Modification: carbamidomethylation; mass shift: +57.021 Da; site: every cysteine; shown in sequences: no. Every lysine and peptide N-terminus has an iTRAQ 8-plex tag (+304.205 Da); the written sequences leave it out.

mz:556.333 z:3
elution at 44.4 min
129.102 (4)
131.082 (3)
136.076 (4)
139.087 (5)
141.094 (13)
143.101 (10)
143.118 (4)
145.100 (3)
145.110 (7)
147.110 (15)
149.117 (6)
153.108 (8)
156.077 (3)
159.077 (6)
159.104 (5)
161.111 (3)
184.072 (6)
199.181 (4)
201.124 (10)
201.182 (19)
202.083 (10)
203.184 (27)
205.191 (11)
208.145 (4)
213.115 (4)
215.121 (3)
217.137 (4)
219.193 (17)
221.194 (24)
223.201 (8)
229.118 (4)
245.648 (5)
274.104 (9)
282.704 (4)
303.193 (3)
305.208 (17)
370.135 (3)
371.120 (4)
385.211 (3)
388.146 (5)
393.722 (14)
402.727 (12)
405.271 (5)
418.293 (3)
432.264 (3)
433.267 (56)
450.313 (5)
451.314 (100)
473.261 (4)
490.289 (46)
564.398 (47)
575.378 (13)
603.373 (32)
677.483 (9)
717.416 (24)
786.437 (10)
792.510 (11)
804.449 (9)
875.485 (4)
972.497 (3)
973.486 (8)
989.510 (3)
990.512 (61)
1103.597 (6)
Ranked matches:
#1 QGLNSADLLK (confident, 99%)
Elemental formula: C59[13C]14H127N19[15N]2O22
Measured neutral mass: 1665.977 Da
Peptide ends: one end was not made by the enzyme
Stretches of unproven order: none
Ions assigned: 451.314 -> y(1) | 990.512 -> b(7) | 433.267 -> b(1) | 564.398 -> y(2) | 490.289 -> b(2) | 603.373 -> b(3) | 717.416 -> b(4) | 575.378 -> a(3) | 792.510 -> y(4) | 786.437 -> b(5)-H2O | 201.124 -> internal DL-CO | 202.083 -> internal NS | 804.449 -> b(5) | 274.104 -> internal SAD | 677.483 -> y(3) | 973.486 -> b(7)-NH3 | 1103.597 -> b(8) | 184.072 -> internal NS-H2O | 159.077 -> internal SA | 405.271 -> a(1) | 388.146 -> internal NSAD | 229.118 -> internal DL | 875.485 -> b(6) | 473.261 -> b(2)-NH3 | 282.704 -> y(2) 2+ | 972.497 -> b(7)-H2O | 131.082 -> internal SA-CO

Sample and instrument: Sample origin: Sus scrofa domesticus. Sample conditions: run type: fraction series; strain: Duroc x Landrace x Large White crossbred; material: longissimus dorsi skeletal muscle; multiplexed diets: control (1.31% lysine), lysine deficiency (0.83% lysine), lysine rescue, pooled reference; fraction: 14. Cleaved with trypsin. How were the spectra acquired? On Orbitrap Fusion, using HCD.